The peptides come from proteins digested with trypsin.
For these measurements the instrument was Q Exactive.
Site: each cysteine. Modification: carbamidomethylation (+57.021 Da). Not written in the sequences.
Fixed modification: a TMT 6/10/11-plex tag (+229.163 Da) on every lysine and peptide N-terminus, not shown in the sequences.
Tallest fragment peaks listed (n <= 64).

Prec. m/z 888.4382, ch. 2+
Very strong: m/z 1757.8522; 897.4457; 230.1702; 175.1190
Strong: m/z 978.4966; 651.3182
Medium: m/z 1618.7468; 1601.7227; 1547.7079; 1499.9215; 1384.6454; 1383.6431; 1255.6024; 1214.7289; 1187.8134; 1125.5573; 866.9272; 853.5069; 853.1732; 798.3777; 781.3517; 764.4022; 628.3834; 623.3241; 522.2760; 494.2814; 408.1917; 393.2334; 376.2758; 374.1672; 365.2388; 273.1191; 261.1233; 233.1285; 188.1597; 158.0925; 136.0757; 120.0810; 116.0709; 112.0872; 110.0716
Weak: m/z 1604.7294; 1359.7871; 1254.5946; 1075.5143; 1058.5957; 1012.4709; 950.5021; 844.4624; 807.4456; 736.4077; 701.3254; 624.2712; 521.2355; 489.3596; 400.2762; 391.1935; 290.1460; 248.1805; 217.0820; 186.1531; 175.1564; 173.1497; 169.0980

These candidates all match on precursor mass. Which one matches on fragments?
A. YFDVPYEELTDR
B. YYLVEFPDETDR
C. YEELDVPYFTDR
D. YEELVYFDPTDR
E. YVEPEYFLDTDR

Result: C, YEELDVPYFTDR. A count of matched b and y ions gives 5 for A, 5 for B, 15 for C, 11 for D and 5 for E.

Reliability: 99%
Identified fragments: 112.09 imm(R-NH3), 120.08 imm(F), 136.08 imm(Y), 158.09 y1-NH3, 175.12 y1, 217.08 TD internal, 230.17 intact tag, 233.13 PY-CO internal, 261.12 PY internal, 273.12 y2-NH3, 290.15 y2, 365.24 a1, 374.17 y3-NH3, 391.19 y3, 393.23 b1, 408.19 PYF internal, 494.28 a2, 521.24 y4-NH3, 522.28 b2, 623.32 a3, 651.32 b3, 701.33 y5, 736.41 a4, 764.40 b4, 781.35 y6-NH3, 798.38 y6, 897.45 y7, 950.50 a6, 978.50 b6, 1012.47 y8, 1125.56 y9, 1254.59 y10, 1383.64 y11